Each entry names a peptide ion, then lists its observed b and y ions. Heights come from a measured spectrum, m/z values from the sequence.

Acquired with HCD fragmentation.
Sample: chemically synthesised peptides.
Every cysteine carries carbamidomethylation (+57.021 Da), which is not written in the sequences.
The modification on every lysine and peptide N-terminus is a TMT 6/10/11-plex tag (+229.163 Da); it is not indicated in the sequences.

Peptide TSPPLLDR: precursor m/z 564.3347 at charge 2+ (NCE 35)
175.119, 999 y1
258.661, 20 y4²⁺
290.146, 50 y2
307.187, 30 y5²⁺
331.218, 220 b1
355.713, 10 y6²⁺
403.230, 30 y3
418.250, 420 b2
515.303, 40 b3
516.314, 20 y4
613.367, 60 y5
710.420, 230 y6
725.440, 280 b5
797.452, 150 y7
838.524, 60 b6
953.551, 190 b7

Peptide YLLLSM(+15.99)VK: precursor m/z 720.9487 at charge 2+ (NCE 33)
376.276, 919 y1
393.234, 819 b1
475.344, 290 y2
506.318, 899 b2
619.402, 999 b3
622.380, 60 y3
709.412, 350 y4
732.486, 719 b4
819.518, 340 b5
822.496, 260 y5
935.580, 240 y6
966.553, 100 b6
1048.664, 180 y7
1065.622, 110 b7

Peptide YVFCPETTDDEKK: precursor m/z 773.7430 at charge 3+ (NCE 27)
367.270, 210 y2²⁺
376.276, 120 y1
393.234, 320 b1
431.792, 999 y3²⁺
489.305, 929 y4²⁺
492.302, 230 b2
639.370, 140 b3
647.866, 310 y7²⁺
760.914, 679 y9²⁺
799.401, 290 b4
840.929, 250 y10²⁺
914.464, 410 y11²⁺
963.998, 350 y12²⁺
972.477, 130 b12²⁺
1025.496, 100 b6
1342.619, 130 b9
1457.646, 110 b10